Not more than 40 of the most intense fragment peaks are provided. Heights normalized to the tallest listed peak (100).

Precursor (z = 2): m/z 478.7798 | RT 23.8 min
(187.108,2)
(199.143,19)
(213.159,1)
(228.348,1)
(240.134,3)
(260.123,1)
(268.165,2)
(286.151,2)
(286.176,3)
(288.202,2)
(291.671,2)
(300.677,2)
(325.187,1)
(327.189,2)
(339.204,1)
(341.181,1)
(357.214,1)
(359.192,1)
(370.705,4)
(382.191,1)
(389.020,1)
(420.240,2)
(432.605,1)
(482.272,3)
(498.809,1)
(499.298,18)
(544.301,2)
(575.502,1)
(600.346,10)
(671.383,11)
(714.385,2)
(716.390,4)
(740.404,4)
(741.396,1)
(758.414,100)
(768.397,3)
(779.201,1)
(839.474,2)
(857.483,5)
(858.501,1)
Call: VVSATPVQR
Estimated confidence: 99%
PTMs: none
Elemental formula: C41H73N13O13
Calculated monoisotopic mass: 955.5451 Da
Precursor mass error: -0.0 ppm
Share of listed intensity explained: 87%
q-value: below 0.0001
Source protein: Translocation protein SEC62 (CTHT_0038490, G0S8L3)
Taxon: Chaetomium thermophilum
Order not fixed by the main ion series: P6-R9
Fragment ions: 499.298 y4, 600.346 y5, 300.677 y5^2, 671.383 y6, 758.414 y7, 857.483 y8, 199.143 b2, 286.176 b3, 357.214 b4, 286.151 y2-NH3, 482.272 y4-NH3, 291.671 y5-H2O^2, 327.189 y6-H2O^2, 740.404 y7-H2O, 370.705 y7-H2O^2, 839.474 y8-H2O, 420.240 y8-H2O^2, 268.165 b3-H2O, 339.204 b4-H2O, 187.108 int VS, 260.123 int SAT, 325.187 int PVQ, 359.192 int VSAT

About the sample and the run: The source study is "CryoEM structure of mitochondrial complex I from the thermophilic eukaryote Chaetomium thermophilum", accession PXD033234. Sample origin: Thermochaetoides thermophila. The sample: material: purified mitochondrial complex I. Digest: trypsin. MS instrument: Orbitrap Fusion Lumos | fragmentation: HCD.